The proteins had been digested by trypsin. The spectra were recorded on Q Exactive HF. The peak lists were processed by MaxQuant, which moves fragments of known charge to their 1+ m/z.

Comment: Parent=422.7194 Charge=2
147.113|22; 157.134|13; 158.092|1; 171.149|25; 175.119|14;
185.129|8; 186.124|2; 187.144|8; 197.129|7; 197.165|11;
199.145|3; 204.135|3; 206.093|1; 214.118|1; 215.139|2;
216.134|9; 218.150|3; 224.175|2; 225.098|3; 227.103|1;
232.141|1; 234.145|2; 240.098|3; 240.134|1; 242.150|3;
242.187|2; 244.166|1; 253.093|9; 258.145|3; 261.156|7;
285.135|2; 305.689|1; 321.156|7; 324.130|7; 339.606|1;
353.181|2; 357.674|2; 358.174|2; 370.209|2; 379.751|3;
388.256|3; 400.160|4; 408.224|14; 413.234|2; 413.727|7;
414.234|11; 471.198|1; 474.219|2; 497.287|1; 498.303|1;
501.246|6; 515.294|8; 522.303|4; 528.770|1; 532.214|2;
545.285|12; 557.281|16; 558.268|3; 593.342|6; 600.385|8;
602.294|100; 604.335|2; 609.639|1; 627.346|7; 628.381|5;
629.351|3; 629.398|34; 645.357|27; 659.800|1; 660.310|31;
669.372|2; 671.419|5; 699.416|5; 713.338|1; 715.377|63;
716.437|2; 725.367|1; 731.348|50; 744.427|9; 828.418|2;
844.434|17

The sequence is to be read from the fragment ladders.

Neutral precursor mass: 843.424 Da, from m/z 422.7194 at charge 2+.

Stepping through the y ions from the C-terminus, beginning from water plus a proton (19.018):
y1 147.113: +128.095 = K
y2 204.135: +57.022 = G
y3 261.156: +57.021 = G
y4 408.224: +147.068 = F
y5 545.285: +137.061 = H
y6 660.310: +115.025 = D
y7 731.348: +71.038 = A
Last y -> MH+ (whole peptide): 113.08 = L/I

The match is LADHFGGK (calculated mass 843.424 Da). Telling L from I takes more than these masses.

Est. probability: 99%
Ion assignments: y(1) at 147.11, y(2) at 204.14, y(3) at 261.16, y(4) at 408.22, y(5) at 545.29, y(6) at 660.31, y(7) at 731.35, b(2) at 185.13, b(6)++ at 321.16, y(2)-H2O at 186.12, y(7)-H2O at 713.34, a(2) at 157.13, prec at 844.43, int(ADH) at 324.13, int(DHF) at 400.16, int(ADHF) at 471.20